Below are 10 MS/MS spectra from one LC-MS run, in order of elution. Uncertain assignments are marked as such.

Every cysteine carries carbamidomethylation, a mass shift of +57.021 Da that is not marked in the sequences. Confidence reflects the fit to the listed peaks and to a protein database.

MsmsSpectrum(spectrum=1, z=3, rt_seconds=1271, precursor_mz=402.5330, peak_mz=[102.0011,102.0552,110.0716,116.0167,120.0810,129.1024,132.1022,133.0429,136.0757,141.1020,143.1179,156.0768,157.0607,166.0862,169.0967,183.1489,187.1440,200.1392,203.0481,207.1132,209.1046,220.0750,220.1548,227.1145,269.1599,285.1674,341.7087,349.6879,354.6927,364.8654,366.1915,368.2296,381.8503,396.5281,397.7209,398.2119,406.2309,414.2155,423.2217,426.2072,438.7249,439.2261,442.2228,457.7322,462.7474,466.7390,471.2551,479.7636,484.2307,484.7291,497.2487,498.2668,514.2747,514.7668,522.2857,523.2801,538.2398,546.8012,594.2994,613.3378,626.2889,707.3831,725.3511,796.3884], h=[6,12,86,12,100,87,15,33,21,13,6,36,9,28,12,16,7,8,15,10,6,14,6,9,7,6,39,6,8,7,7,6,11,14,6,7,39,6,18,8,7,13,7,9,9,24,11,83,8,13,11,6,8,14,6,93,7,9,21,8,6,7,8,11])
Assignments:
  132.1022 y1 +L
  269.1599 y2 +H
  341.7087 y5++ +TRR
  406.2309 y6++ +E
  479.7636 y7++ +F
  523.2801 y8++ +S
  397.7209 y6-NH3++
  471.2551 y7-NH3++
  514.2747 y8-H2O++
  514.7668 y8-NH3++
  133.0429 a1
  220.0750 a2
  396.5281 parent-H2O+++
  102.0552 immonium E
  110.0716 immonium H
  120.0810 immonium F
Best match: CSFETRRHL (probable, 95%)

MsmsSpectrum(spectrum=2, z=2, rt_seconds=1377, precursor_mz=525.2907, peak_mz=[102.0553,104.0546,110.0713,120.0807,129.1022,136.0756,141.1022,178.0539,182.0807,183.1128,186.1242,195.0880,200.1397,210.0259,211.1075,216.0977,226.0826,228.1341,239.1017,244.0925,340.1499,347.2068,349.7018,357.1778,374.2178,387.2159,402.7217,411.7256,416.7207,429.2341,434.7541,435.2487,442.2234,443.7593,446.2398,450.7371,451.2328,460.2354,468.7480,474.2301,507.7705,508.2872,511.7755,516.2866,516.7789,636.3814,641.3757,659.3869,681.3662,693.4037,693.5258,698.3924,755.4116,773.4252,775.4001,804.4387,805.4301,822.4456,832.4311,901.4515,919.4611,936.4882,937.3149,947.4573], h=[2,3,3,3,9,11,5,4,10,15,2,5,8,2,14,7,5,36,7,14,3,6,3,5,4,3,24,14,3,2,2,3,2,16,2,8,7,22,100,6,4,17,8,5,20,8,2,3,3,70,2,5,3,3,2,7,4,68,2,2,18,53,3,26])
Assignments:
  182.0807 y1 +Y
  239.1017 y2 +G
  508.2872 y4 +RL
  636.3814 y5 +K
  693.4037 y6 +G
  347.2068 y6++
  822.4456 y7 +E
  411.7256 y7++
  936.4882 y8 +N
  468.7480 y8++
  228.1341 b2 +IN
  357.1778 b3 +E
  698.3924 b6 +GKR
  349.7018 b6++
  434.7541 b8++ +LG
  804.4387 y7-H2O
  402.7217 y7-H2O++
  919.4611 y8-NH3
  460.2354 y8-NH3++
  211.1075 b2-NH3
  340.1499 b3-NH3
  681.3662 b6-NH3
  200.1397 a2
  516.2866 parent-H2O++
  516.7789 parent-NH3++
  186.1242 int. GK
  216.0977 int. NE-CO
  226.0826 int. NE-H2O
  244.0925 int. NE
  102.0553 immonium E
  136.0756 immonium Y
Best match: INEGKRLGY (confident, 99%)

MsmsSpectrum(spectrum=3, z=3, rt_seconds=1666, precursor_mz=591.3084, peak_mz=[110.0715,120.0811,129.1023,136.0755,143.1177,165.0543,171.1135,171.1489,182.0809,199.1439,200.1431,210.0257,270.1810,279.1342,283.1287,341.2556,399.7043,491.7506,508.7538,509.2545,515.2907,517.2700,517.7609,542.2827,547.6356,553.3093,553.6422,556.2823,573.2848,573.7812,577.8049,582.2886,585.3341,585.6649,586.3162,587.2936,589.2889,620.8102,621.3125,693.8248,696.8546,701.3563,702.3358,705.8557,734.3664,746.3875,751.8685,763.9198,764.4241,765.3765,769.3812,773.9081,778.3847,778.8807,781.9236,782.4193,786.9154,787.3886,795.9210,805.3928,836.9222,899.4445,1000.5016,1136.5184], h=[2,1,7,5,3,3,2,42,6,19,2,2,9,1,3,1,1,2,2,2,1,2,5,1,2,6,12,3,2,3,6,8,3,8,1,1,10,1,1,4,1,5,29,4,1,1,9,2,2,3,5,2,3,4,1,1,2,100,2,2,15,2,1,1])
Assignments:
  182.0809 y1 +Y
  283.1287 y2 +T
  769.3812 y7
  589.2889 y10++ +HRD
  702.3358 y12++ +PE
  751.8685 y13++ +V
  787.3886 y14++ +A
  836.9222 y15++ +V
  199.1439 b2 +VV
  270.1810 b3 +A
  795.9210 b15++
  693.8248 y12-NH3++
  778.3847 y14-H2O++
  778.8807 y14-NH3++
  786.9154 b15-H2O++
  171.1489 a2
  143.1177 int. VA-CO
  171.1135 int. VA
  110.0715 immonium H
  136.0755 immonium Y
Best match: VVAVPEHRDRSAATTY (confident, 98%)

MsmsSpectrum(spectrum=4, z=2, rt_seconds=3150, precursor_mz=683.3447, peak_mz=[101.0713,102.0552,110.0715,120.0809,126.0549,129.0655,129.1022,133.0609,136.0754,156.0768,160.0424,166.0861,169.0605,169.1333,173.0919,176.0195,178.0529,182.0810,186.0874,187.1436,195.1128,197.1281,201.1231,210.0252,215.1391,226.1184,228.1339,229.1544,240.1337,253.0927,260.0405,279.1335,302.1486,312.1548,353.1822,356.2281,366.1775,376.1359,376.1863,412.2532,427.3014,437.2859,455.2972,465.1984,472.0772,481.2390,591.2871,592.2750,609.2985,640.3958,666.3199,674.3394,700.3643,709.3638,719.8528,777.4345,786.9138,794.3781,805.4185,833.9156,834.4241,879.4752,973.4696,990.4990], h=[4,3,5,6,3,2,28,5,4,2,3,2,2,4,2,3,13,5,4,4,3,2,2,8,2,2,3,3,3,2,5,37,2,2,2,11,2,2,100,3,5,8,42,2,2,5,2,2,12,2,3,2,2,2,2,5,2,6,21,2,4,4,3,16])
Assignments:
  182.0810 y1 +Y
  279.1335 y2 +P
  376.1863 y3 +P
  700.3643 y6 +QPV
  186.0874 b2 +GQ
  666.3199 b7
  794.3781 b8 +Q
  990.4990 b10 +PV
  169.0605 b2-NH3
  973.4696 b10-NH3
  674.3394 parent-H2O++
  169.1333 int. PV-CO
  195.1128 int. PP
  197.1281 int. PV
  226.1184 int. QP
  353.1822 int. PPSA
  481.2390 int. PPSAQ
  609.2985 int. PPSAQQ
  101.0713 immonium Q
  136.0754 immonium Y
Best match: GQPPSAQQPVPPY (probable, 95%)

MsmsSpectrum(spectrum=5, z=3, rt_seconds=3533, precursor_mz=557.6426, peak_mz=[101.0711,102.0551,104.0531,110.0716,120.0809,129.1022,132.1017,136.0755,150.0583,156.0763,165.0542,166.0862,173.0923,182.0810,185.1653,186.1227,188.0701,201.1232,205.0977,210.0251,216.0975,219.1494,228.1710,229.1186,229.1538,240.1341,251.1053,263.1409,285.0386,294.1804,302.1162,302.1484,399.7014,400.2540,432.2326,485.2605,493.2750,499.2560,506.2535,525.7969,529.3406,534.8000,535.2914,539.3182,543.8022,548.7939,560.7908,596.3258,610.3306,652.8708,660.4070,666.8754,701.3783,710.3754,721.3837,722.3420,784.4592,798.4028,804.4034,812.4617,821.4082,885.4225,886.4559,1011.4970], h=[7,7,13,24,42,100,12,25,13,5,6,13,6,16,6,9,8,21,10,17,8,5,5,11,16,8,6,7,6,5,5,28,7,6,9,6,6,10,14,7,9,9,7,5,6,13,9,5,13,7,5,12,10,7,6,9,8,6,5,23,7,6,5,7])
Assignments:
  132.1017 y1 +L
  263.1409 y2 +M
  1011.4970 y9
  506.2535 y9++
  400.2540 b4
  660.4070 b6 +LF
  104.0531 immonium M
  110.0716 immonium H
  120.0809 immonium F
Best match: TGKILFPGKTNNHML (possible, 50%)

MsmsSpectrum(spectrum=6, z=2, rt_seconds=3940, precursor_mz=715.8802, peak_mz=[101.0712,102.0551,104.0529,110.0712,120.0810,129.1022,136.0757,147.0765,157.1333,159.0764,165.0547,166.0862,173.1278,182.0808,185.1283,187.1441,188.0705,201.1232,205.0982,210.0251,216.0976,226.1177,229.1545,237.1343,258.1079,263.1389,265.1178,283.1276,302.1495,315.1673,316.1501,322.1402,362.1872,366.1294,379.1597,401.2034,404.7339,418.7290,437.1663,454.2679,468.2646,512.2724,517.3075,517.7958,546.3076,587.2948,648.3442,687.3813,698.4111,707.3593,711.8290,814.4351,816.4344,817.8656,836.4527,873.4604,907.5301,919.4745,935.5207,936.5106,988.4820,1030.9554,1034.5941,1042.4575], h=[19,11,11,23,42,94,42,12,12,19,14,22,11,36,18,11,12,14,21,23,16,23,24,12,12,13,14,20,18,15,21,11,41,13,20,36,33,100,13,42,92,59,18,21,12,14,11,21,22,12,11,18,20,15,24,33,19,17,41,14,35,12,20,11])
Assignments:
  182.0808 y1 +Y
  283.1276 y2 +T
  919.4745 y9
  512.2724 b4
  362.1872 b6++ +PN
  836.4527 b7 +L
  418.7290 b7++
  935.5207 b8 +V
  468.2646 b8++
  1034.5941 b9 +V
  517.7958 b9++
  546.3076 b10++ +G
  265.1178 y2-H2O
  322.1402 y3-H2O
  379.1597 y4-H2O
  907.5301 a8
  707.3593 parent-NH3++
  159.0764 int. GT
  216.0976 int. GGT
  315.1673 int. VGGT
  110.0712 immonium H
  120.0810 immonium F
  136.0757 immonium Y
Best match: ARFHPNLVVGGTY (confident, 99%)

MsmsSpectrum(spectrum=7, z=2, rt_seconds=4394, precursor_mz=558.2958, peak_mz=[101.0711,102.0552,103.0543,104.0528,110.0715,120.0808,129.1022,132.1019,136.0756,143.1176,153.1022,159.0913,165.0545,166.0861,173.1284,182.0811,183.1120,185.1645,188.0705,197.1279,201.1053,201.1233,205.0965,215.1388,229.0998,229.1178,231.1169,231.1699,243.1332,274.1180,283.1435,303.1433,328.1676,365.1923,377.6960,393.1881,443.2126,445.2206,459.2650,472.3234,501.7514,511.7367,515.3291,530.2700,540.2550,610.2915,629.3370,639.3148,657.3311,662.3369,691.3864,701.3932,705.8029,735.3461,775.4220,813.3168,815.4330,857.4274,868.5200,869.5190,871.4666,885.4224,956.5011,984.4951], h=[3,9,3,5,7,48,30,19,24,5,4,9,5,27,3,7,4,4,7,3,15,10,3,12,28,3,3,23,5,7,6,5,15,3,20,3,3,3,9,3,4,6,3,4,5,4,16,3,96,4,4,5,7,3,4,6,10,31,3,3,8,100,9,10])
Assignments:
  132.1019 y1 +L
  231.1699 y2 +V
  459.2650 y4 +PM
  657.3311 b6
  377.6960 b7++ +P
  885.4224 b8 +M
  443.2126 b8++
  984.4951 b9 +V
  540.2550 b5-H2O
  639.3148 b6-H2O
  629.3370 a6
  857.4274 a8
  956.5011 a9
  328.1676 int. VPM
  102.0552 immonium E
  104.0528 immonium M
Best match: RNASEVPMVL (likely, 80%)

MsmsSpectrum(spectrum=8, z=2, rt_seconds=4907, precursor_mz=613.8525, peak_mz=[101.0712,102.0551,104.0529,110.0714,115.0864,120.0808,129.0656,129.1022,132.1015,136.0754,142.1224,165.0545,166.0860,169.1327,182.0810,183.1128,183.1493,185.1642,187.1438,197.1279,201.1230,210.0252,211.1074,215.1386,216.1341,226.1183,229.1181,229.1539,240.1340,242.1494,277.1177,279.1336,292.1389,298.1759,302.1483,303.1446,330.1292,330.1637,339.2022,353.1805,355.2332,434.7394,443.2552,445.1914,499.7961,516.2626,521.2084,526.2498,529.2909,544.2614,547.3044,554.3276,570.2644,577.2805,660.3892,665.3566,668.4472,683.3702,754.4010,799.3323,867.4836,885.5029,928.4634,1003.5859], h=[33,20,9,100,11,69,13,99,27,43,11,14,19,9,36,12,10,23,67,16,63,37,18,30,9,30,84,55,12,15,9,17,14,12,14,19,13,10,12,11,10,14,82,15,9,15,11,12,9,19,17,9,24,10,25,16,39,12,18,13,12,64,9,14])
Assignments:
  132.1015 y1 +L
  547.3044 y5
  660.3892 y6 +L
  885.5029 y8 +PQ
  443.2552 y8++
  499.7961 y9++ +L
  229.1181 b2 +EV
  529.2909 y5-H2O
  867.4836 y8-H2O
  434.7394 y8-NH3++
  211.1074 b2-H2O
  102.0551 a1
  201.1230 a2
  339.2022 int. LPQ
  554.3276 int. PQLSK
  683.3702 int. PQLSKE
  101.0712 immonium Q
Best match: EVLPQLSKEAL (probable, 95%)
Probable co-eluting peptide: TLDDVIQTGVDNPGHPY/3 at m/z 614.29, with y1 182.0810, b2 215.1386, y2 279.1336, b3 330.1637, b4 445.1914, b5 544.2614, y5 570.2644, y7 799.3323

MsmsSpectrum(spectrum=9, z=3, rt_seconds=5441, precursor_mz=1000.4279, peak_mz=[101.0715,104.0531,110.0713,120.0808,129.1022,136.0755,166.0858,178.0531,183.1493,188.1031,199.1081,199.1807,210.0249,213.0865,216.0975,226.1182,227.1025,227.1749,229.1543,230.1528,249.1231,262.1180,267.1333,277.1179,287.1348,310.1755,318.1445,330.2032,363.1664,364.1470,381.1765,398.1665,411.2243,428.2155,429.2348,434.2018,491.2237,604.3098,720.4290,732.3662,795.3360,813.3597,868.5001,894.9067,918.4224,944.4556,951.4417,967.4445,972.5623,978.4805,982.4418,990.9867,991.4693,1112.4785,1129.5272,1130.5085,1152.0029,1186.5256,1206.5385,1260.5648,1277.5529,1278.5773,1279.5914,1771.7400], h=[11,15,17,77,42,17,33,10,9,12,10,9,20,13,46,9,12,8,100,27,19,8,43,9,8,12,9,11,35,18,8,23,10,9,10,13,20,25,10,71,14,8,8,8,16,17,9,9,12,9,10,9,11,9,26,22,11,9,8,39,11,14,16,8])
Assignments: -
Best match: no peptide assigned

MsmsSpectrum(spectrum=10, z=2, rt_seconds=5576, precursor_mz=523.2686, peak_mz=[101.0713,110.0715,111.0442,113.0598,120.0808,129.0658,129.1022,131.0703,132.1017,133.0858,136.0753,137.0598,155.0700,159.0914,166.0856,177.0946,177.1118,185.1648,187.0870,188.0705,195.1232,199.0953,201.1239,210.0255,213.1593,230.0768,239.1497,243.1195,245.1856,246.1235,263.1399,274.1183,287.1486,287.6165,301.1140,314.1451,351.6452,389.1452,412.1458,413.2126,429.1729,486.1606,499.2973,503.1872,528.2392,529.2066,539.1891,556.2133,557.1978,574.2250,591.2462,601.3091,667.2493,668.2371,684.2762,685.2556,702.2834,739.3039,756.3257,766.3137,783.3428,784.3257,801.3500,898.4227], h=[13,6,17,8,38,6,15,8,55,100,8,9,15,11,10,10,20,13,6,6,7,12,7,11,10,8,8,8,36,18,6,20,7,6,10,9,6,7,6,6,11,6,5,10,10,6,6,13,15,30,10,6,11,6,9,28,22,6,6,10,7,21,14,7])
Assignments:
  132.1017 y1 +L
  245.1856 y2 +I
  274.1183 b2 +SW
  389.1452 b3 +D
  503.1872 b4 +N
  574.2250 b5 +A
  702.2834 b6 +Q
  801.3500 b7 +V
  486.1606 b4-NH3
  556.2133 b5-H2O
  557.1978 b5-NH3
  684.2762 b6-H2O
  685.2556 b6-NH3
  783.3428 b7-H2O
  784.3257 b7-NH3
  246.1235 a2
  301.1140 int. DNA
  314.1451 int. NAQ
  413.2126 int. NAQV
  429.1729 int. DNAQ
  101.0713 immonium Q
  159.0914 immonium W
Best match: SWDNAQVIL (possible, 50%); SWDNAQVLL (possible, 50%)
These differ only by I and L, which have the same mass.

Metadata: The sample was obtained from Homo sapiens. Experimental condition: material: prefrontal cortex, sarkosyl-insoluble filament extract; clinical group: FTLD-TDP type C; extract: sarkosyl-insoluble, chymotrypsin digest; fraction: 2. Digestion protease: chymotrypsin. Fragmentation was carried out by HCD, with Q Exactive Plus as the instrument.